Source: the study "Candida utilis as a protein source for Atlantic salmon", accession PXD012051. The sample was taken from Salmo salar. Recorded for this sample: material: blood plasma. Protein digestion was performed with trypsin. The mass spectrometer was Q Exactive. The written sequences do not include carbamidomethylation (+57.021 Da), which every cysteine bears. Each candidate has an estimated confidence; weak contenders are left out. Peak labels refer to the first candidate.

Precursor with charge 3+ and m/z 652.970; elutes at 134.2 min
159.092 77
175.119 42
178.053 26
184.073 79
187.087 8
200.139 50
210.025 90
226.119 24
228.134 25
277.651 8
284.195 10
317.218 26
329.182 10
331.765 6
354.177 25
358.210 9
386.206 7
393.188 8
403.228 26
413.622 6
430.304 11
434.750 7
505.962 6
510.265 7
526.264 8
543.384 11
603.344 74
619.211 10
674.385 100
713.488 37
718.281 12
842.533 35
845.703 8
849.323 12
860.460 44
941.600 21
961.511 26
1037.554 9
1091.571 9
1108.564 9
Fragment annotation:
mz,ion
175.119,y1 +R
403.228,y3 +LD
603.344,y5 +SL
674.385,y6 +A
860.460,y7 +W
961.511,y8 +T
1108.564,y9 +F
619.211,b7
718.281,b8 +V
849.323,b9 +M
386.206,y3-17
329.182,y6-17^2
159.092,imm W
Peptide matches:
* ASGCAGDVMFTWASLLDR | 0.99
Calculated monoisotopic mass: 1955.8870 Da
Bond coverage: 9 of 17
Protein: Vascular cell adhesion protein 1 isoform X1 (LOC106598299, A0A1S3QXK6)
Taxon: Salmo salar
Measured neutral mass: 1955.888 Da
Further peaks fit a co-eluting peptide: NITPQQAMEVEGLLLGLK (3+, m/z 652.03): b2 228.134, y3 317.218, y4 430.304, y5 543.384, y7 713.488, y8 842.533, y9 941.600